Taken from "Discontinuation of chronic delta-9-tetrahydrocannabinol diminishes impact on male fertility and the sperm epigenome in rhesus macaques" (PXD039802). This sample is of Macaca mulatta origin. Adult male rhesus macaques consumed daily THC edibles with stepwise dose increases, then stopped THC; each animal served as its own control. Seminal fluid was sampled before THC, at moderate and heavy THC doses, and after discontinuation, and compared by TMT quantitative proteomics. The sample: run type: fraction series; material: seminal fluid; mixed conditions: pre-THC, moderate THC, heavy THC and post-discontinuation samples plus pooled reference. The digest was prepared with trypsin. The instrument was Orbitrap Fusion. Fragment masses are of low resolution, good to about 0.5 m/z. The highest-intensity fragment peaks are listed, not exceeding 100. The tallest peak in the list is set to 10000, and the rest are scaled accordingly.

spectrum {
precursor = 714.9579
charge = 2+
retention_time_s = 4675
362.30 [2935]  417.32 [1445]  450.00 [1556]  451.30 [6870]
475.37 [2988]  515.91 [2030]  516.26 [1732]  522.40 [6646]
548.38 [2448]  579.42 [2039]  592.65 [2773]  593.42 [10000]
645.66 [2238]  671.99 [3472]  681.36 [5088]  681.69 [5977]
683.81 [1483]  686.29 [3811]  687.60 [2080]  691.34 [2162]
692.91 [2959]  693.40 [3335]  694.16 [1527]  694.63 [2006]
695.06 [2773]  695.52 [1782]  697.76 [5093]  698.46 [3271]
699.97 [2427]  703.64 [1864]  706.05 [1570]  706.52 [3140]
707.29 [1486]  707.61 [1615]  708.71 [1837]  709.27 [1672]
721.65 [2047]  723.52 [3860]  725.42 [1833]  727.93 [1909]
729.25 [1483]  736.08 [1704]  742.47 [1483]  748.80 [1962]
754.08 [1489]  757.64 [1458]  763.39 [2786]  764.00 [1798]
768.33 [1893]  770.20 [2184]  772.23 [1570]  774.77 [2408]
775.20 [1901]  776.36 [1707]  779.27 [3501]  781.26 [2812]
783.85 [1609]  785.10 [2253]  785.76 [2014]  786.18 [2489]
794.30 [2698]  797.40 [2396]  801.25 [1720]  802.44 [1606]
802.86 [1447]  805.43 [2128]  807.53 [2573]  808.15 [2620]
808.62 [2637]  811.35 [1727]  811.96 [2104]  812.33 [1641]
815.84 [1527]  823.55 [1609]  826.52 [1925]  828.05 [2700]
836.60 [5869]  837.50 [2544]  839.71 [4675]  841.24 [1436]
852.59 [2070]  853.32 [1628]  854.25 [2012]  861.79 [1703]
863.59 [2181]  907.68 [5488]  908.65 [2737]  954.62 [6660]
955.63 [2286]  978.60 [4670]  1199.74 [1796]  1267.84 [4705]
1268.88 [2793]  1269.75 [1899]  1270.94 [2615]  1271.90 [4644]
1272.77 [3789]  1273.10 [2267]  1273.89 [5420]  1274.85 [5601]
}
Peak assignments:
  451.30 y1 +K[+304.2071]
  522.40 y2 +A
  593.42 y3 +A
  706.52 y4 +I
  954.62 y6 +TF
  362.30 b1 +[+304.2071]-G
  475.37 b2 +I
  723.52 b4 +TF
  836.60 b5 +I
  907.68 b6 +A
  978.60 b7 +A
  548.38 a3
  706.05 precursor-H2O++
  837.50 b5 13C
  908.65 b6 13C
  955.63 y6 13C
Matches:
- [+304.2071]-GITFIAAK[+304.2071], almost certain, 99%
Matched intensity: 26%
Observed mass: 1427.901 Da
Cleavage: one end was not made by the enzyme
Order not fixed by the main ion series: T3-F4